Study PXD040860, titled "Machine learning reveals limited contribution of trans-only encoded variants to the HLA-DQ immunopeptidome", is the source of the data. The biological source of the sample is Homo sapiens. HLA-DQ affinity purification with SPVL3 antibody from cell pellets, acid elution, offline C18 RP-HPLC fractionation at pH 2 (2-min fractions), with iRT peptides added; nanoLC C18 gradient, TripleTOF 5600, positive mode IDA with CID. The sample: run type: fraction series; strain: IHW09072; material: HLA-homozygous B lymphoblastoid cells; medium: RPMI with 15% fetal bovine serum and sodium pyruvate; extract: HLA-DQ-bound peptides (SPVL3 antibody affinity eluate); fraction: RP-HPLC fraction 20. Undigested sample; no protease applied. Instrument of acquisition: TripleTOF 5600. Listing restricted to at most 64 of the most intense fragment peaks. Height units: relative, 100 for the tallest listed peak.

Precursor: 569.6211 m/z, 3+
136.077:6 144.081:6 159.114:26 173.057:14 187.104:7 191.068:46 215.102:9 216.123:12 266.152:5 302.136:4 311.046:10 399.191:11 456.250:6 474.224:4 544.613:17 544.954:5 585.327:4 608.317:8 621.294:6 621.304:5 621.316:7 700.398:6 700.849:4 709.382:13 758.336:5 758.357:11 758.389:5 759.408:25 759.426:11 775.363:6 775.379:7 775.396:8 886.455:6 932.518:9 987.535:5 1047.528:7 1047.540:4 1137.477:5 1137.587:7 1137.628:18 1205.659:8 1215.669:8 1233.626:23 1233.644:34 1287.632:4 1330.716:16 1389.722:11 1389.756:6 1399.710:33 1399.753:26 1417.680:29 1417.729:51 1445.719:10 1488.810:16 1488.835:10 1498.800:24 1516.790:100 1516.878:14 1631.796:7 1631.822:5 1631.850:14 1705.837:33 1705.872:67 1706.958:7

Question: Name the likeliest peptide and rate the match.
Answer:
* SVDYRHKFSLPSVDG (confidence 99%)

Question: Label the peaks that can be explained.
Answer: y2 at 191.068 | y5 at 474.224 | b2 at 187.104 | b3 at 302.136 | b5 at 621.304 | b6 at 758.357 | b7 at 886.455 | b10 at 1233.644 | b11 at 1330.716 | b12 at 1417.729 | b12²⁺ at 709.382 | b13 at 1516.790 | b14 at 1631.822 | y2-H2O at 173.057 | b10-H2O²⁺ at 608.317 | b12-H2O at 1399.710 | b12-NH3²⁺ at 700.849 | b13-H2O at 1498.800 | a2 at 159.114 | a10 at 1205.659 | a12 at 1389.722 | a13 at 1488.810 | VD internal at 215.102 | PSVD internal at 399.191 | YRHK internal at 585.327 | immonium Y at 136.077

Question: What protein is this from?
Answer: Cytokine receptor common subunit gamma (IL2RG, P31785), residues 201 to 215.

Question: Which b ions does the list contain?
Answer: b2, b3, b5, b6, b7, b10, b11, b12, b13 and b14.

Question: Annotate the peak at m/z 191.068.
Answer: m/z 191.068 is identified as y2, representing the last 2 residues (DG), charge 1+.